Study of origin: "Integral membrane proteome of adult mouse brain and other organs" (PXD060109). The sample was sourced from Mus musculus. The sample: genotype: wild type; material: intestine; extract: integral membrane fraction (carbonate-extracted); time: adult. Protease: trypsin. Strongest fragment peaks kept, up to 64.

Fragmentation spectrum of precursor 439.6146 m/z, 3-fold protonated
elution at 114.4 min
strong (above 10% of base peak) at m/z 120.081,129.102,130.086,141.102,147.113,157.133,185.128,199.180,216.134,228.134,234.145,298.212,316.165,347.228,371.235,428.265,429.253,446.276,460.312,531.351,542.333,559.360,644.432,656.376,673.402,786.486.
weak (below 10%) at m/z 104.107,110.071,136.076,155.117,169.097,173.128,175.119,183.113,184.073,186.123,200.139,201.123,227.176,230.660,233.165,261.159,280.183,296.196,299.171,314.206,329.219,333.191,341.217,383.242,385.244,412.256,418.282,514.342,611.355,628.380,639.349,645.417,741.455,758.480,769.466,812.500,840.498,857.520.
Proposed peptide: K(+57.02)FLLNLAIISK - tentative or (+57.02)-KFLLNLAIISK - doubtful
Localization is not certain.
Source protein: Long-chain-fatty-acid--CoA ligase 5 (Acsl5, Q8JZR0)
Species: Mus musculus
Ions assigned (best match): 147.11 -> y1, 234.15 -> y2, 347.23 -> y3, 460.31 -> y4, 230.66 -> y4++, 531.35 -> y5, 644.43 -> y6, 758.48 -> y7, 333.19 -> b2, 446.28 -> b3, 559.36 -> b4, 280.18 -> b4++, 673.40 -> b5, 786.49 -> b6, 857.52 -> b7, 129.10 -> y1-H2O, 130.09 -> y1-NH3, 216.13 -> y2-H2O, 329.22 -> y3-H2O, 314.21 -> y6-NH3++, 741.46 -> y7-NH3, 316.17 -> b2-NH3, 428.27 -> b3-H2O, 429.25 -> b3-NH3, 542.33 -> b4-NH3, 656.38 -> b5-NH3, 769.47 -> b6-NH3, 840.50 -> b7-NH3, 418.28 -> a3, 157.13 -> int. LA-CO, 173.13 -> int. IS-CO, 183.11 -> int. IS-H2O, 185.13 -> int. LA, 199.18 -> int. LL-CO, 200.14 -> int. LN-CO, 201.12 -> int. IS, 227.18 -> int. LL, 228.13 -> int. LN, 233.17 -> int. FL-CO, 261.16 -> int. FL, 298.21 -> int. LAI, 299.17 -> int. NLA, 341.22 -> int. LLN, 385.24 -> int. AIIS, 412.26 -> int. LNLA, 120.08 -> imm(F)